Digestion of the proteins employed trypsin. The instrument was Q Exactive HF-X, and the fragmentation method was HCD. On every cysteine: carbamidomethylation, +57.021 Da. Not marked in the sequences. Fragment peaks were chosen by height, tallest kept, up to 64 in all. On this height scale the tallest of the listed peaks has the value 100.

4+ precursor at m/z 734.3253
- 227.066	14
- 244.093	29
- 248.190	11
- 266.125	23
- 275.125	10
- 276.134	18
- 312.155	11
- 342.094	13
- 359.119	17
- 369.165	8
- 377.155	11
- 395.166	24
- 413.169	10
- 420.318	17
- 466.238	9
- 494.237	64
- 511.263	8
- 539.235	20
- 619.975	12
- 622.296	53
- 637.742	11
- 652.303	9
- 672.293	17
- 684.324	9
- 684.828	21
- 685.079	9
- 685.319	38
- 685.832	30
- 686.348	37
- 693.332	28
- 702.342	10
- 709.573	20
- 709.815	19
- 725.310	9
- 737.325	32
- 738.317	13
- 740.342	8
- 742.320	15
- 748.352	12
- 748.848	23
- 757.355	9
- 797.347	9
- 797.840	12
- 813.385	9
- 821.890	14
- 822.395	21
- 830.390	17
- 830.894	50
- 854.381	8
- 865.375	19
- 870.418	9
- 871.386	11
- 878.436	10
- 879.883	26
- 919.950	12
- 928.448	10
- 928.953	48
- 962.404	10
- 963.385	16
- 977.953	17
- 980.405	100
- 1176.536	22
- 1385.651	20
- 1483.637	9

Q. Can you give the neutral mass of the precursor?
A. 2933.272 Da [(m/z − 1.00728) × 4].

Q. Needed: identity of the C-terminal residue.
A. Lysine [K].

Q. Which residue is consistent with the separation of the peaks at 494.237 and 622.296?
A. The distance between the peaks is 128.059, which fits the residue mass of glutamine (Q), 128.059.

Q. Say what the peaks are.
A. 980.405: b8, 494.237: b4, 622.296: b5, 830.894: y15-H3PO4(2+), 928.953: y17-H3PO4(2+), 685.319: y5-NH3, 737.325: b6, 244.093: internal QD, 693.332: y13-H3PO4(2+), 879.883: y15(2+), 395.166: b3, 266.125: b2, 1176.536: b10, 1385.651: y13-H3PO4, 539.235: b9(2+), 865.375: b7, 276.134: internal FQ, 420.318: y3, 977.953: y17(2+), 359.119: internal DQD, 963.385: b8-NH3, 742.320: y13(2+), 797.840: y14-NH3(2+), 312.155: internal DPV, 377.155: b3-H2O, 962.404: b8-H2O, 702.342: y5, 797.347: y14-H2O(2+), 466.238: a4, 684.324: y5-H2O, 813.385: y6-NH3, 652.303: y17(3+), 1483.637: y13, 757.355: y14-H3PO4(2+), 369.165: b6(2+)

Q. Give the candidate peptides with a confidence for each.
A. HQEVQDQDPVFQGSDSSGYQS[+79.9663]DHK[+4.0251]K[+4.0251] (prob. 99%)

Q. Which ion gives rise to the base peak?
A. m/z 980.405 is identified as b8, representing the first 8 residues (HQEVQDQD), charge 1+.

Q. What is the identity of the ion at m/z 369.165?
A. Peak m/z 369.165 -> b6(2+): the first 6 residues (HQEVQD), charge 2+.

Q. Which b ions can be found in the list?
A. b2, b3, b4, b5, b6, b7, b8, b9 and b10.

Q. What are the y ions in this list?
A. y3, y5, y13, y15 and y17.